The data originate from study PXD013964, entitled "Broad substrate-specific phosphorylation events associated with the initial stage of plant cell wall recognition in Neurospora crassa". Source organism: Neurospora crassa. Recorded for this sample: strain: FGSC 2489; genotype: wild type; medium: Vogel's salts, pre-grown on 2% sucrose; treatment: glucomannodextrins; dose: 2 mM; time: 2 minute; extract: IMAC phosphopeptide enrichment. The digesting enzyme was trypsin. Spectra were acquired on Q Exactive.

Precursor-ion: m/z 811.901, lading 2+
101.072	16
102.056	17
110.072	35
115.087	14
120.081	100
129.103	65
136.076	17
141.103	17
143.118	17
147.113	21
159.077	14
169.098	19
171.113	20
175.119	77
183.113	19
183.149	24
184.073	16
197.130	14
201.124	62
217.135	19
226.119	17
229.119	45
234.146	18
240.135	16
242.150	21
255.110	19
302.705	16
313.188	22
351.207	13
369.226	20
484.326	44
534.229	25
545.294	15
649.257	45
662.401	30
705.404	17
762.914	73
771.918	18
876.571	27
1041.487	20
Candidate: DRFDDLPVT[+79.9663]PVLR [high, 90%]
PTMs: phosphorylation on T9
Bonds covered: 4 of 12
Neutral mass: 1621.787 Da
Residues the ladder does not order: D1-D4, L6-T9, P10-L12
Fragment matches: Imm-F at 120.081 | y1 at 175.119 | parent-H3PO4²⁺ at 762.914 | internal DL-CO at 201.124 | internal DL at 229.119 | b5 at 649.257 | y4 at 484.326 | y8-H3PO4 at 876.571 | b4 at 534.229 | b9-H3PO4 at 1041.487 | b2-NH3 at 255.110 | y12-H3PO4²⁺ at 705.404 | y9²⁺ at 545.294 | internal PV at 197.130